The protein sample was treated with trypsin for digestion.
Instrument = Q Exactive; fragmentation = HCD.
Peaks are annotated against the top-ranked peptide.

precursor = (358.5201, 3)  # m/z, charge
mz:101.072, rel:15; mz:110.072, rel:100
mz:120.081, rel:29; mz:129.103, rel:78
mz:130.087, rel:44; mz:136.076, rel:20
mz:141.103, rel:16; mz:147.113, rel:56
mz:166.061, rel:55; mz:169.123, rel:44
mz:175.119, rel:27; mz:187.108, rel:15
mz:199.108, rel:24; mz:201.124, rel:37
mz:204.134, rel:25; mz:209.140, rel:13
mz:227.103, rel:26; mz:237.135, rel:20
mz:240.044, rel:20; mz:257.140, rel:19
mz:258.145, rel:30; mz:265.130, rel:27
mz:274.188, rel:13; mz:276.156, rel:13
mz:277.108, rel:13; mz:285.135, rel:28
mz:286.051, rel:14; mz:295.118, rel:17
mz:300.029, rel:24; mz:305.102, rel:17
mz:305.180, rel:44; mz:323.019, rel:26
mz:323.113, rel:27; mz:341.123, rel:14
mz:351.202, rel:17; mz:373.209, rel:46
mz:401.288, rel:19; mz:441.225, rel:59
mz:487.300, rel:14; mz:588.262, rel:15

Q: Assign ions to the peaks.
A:
m/z 147.113: y1
m/z 276.156: y2
m/z 373.209: y3
m/z 187.108: y3²⁺
m/z 285.135: b2
m/z 441.225: b4
m/z 588.262: b5
m/z 129.103: y1-H2O
m/z 130.087: y1-NH3
m/z 258.145: y2-H2O
m/z 257.140: a2
m/z 110.072: Imm-H
m/z 120.081: Imm-F

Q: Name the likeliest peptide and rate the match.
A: HFVGM(+15.99)LPEK (very high, 99%)

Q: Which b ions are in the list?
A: b2, b4 and b5.

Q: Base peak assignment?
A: Ion Imm-H is the peak at m/z 110.072: the immonium ion of histidine.